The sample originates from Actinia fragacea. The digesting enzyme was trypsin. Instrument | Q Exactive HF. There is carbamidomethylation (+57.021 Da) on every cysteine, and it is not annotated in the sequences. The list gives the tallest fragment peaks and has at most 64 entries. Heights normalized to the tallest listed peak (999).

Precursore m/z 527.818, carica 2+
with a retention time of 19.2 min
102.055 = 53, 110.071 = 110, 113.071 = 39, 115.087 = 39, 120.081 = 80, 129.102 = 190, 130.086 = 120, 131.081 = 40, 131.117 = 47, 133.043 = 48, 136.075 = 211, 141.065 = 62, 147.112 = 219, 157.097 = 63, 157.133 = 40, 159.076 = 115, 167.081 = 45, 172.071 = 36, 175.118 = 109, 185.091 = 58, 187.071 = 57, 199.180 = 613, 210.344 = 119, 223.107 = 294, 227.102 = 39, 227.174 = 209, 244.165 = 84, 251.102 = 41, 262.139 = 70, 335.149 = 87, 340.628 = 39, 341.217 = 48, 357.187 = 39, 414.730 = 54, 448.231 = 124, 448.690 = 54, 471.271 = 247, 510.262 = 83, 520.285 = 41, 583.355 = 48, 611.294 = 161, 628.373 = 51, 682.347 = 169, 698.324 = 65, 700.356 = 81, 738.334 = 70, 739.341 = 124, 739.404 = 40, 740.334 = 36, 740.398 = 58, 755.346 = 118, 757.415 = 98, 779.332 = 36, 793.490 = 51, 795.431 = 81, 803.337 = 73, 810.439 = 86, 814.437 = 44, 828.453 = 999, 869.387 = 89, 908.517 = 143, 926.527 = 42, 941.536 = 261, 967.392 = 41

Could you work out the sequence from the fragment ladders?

Neutral mass 1053.621 Da (precursor m/z 527.818, 2+).

y series, C-terminal residue first, counted from water plus a proton (19.018):
y1 147.112: +128.094 = K
y2 262.139: +115.027 = D
y? 628.373: +366.234 = a stretch that the mass alone does not identify
y? 757.415: +129.042 = E
y? 828.453: +71.038 = A
y? 941.536: +113.083 = L/I
Mass difference, last y ion to MH+: 113.09 = L/I

The b ladder begins at 1.007 (a proton) and is read from the N-terminus:
b2 227.174: +226.167 = a mass that would fit L/I + L/I
b? 583.355: +356.181 = a stretch that the mass alone does not identify
b? 793.490: +210.135 = perhaps L/I + P (order unknown)
b? 908.517: +115.027 = D
Remainder from the last b ion to MH+ minus water: 128.10 = K

Across the two ladders, b 583.355 to the complement of y 628.373: 156.09 = R

These singly charged ions give only part of the sequence: LLAER[gap 210.135]DK. Read L as L or I.

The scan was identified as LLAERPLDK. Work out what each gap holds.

PL weighs 210.137, for the gap of 210.135.
The whole peptide comes to 1053.618 Da, against 1053.621 measured.

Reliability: secure
Labelled peaks: 102.06 is E immonium, 129.10 is y1-H2O, 130.09 is y1-NH3, 147.11 is y1, 199.18 is a2, 227.17 is b2, 262.14 is y2, 357.19 is int. AER, 414.73 is y7 2+, 471.27 is y8 2+, 583.36 is b5, 628.37 is y5, 739.40 is y6-H2O, 757.42 is y6, 793.49 is b7, 810.44 is y7-H2O, 828.45 is y7, 908.52 is b8, 941.54 is y8